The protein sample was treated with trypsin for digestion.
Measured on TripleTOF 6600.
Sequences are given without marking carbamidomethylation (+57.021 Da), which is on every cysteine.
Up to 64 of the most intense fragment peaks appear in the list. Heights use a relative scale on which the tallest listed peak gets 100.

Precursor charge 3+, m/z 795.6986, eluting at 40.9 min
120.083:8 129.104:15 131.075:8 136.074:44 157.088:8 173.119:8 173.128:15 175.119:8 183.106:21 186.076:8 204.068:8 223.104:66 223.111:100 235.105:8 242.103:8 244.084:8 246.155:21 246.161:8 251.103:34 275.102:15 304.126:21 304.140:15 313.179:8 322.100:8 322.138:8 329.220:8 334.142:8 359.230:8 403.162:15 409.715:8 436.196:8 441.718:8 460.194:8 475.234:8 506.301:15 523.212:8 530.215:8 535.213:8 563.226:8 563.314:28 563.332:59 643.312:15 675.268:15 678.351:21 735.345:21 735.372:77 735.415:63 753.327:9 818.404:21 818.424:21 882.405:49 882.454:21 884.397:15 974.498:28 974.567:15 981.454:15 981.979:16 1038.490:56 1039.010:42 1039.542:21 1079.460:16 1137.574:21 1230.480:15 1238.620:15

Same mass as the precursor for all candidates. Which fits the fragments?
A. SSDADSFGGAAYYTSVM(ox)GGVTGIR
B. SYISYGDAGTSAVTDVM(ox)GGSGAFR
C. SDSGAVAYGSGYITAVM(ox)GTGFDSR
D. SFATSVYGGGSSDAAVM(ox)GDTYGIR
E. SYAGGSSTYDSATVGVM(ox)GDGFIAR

It's E: SYAGGSSTYDSATVGVM(ox)GDGFIAR.

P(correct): 0.99
Fragment assignments: y7 (735.372) | a2 (223.104) | y5 (563.332) | y10 (1038.490) | y8 (882.405) | imm Y (136.074) | b2 (251.103) | y10-CH4SO (974.498) | y2 (246.155) | b3-H2O (304.126) | y6 (678.351) | y8-CH4SO (818.404) | y11 (1137.574) | y4 (506.301) | y9 (981.454) | b13-H2O (1230.480) | y12 (1238.620) | imm F (120.083) | y1 (175.119) | internal YA (235.105) | b3 (322.138) | y3 (359.230) | y8-CH4SO^2 (409.715) | b5 (436.196) | y8^2 (441.718) | b6 (523.212)